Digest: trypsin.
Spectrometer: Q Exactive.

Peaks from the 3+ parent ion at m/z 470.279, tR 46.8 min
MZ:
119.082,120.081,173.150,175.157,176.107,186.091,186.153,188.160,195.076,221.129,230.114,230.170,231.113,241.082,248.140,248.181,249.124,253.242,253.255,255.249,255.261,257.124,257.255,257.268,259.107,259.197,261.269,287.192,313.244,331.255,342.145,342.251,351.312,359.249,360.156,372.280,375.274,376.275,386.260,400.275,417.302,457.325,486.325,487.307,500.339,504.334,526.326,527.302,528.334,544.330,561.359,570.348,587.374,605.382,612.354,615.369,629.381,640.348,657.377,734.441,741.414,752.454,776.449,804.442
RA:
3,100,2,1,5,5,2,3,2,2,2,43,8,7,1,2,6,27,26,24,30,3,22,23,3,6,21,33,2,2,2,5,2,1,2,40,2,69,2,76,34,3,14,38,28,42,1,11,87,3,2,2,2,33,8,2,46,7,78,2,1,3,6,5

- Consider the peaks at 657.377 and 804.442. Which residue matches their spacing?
  A gap of 147.065 fits phenylalanine (F), residue mass 147.068.

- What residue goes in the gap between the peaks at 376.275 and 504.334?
  The spacing of 128.059 matches glutamine (Q), whose residue mass is 128.059.

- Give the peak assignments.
  376.275 is y1 +K[TMT6plex]; 504.334 is y2 +Q; 605.382 is y3 +T; 752.454 is y4 +F; 287.192 is b1 +[TMT6plex]-G; 400.275 is b2 +L; 528.334 is b3 +Q; 657.377 is b4 +E; 804.442 is b5 +F; 359.249 is y1-NH3; 486.325 is y2-H2O; 487.307 is y2-NH3; 587.374 is y3-H2O; 734.441 is y4-H2O; 640.348 is b4-NH3; 259.197 is a1; 372.280 is a2; 500.339 is a3; 629.381 is a4; 776.449 is a5; 221.129 is int FT-CO; 230.114 is int TQ; 231.113 is int FT-H2O; 249.124 is int FT; 120.081 is imm(F); 230.170 is whole tag

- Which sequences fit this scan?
  [TMT6plex]-GLQEFTQK[TMT6plex]
Estimated confidence: 99%
Alternatives: none found

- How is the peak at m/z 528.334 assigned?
  m/z 528.334 is due to b3, that is, the first 3 residues (GLQ), charge 1+.

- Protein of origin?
  ATP synthase subunit delta', mitochondrial (Q41000, Pisum sativum), residues 161 to 168 (shared; other genes: 1).